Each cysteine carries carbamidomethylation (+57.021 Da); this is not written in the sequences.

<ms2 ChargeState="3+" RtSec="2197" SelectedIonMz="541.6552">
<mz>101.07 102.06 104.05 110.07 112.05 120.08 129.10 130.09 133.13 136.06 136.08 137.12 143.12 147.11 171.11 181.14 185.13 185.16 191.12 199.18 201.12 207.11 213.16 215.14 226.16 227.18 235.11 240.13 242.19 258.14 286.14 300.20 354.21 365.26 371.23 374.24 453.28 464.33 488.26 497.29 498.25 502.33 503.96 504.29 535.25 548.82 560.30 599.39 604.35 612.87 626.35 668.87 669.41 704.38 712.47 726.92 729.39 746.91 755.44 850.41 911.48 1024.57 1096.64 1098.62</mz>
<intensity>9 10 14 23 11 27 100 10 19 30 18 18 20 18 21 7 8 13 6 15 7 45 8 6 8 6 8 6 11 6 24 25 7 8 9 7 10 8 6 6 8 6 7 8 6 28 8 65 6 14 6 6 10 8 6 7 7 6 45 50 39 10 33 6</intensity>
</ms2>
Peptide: IGDLKPTGEIPKQVK
Confidence in the match: secure, 99%
Could also be: none in contention
PTMs: none; Calculated mass: 1621.9403 Da; Error: +2.1 ppm; Bond coverage: 10 of 14; Source protein: Protein DENND6A (DENND6A, Q8IWF6); Position in protein: 371-385; Protein's organism: Homo sapiens; Precursor neutral mass: 1621.944 Da
Annotation: y_1-H2O+ (129.10) | y_5+ (599.39) | y_14++ (755.44) | b_9+ (911.48) | y_10+ (1096.64) | y_10++ (548.82) | y_5++ (300.20) | b_3+ (286.14) | b_2+ (171.11) | a_2+ (143.12) | y_1+ (147.11) | y_11++ (612.87) | internal-LK (242.19) | y_1-NH3+ (130.09) | b_10+ (1024.57) | Imm-E (102.06) | y_12++ (669.41) | internal-PKQV (453.28) | Imm-Q (101.07) | y_14+++ isotope (504.29) | internal-PTGEI (498.25) | internal-KP (226.16) | y_13++ (726.92) | y_3+ (374.24) | y_14+++ (503.96) | internal-PKQ (354.21) | a_3+ (258.14) | y_6+ (712.47) | y_11-NH3++ (604.35) | y_4+ (502.33) | y_14-NH3++ (746.91)

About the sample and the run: The sample was taken from Homo sapiens. Recorded for this sample: extract: whole proteome; method: triplex SILAC (light/medium/heavy), basic reversed-phase fractionation, Q Exactive; silac mix: light DMSO, medium lenalidomide 1 uM, heavy lenalidomide 10 uM; fraction: 03. The protein sample was treated with trypsin for digestion. Ion dissociation was performed by HCD.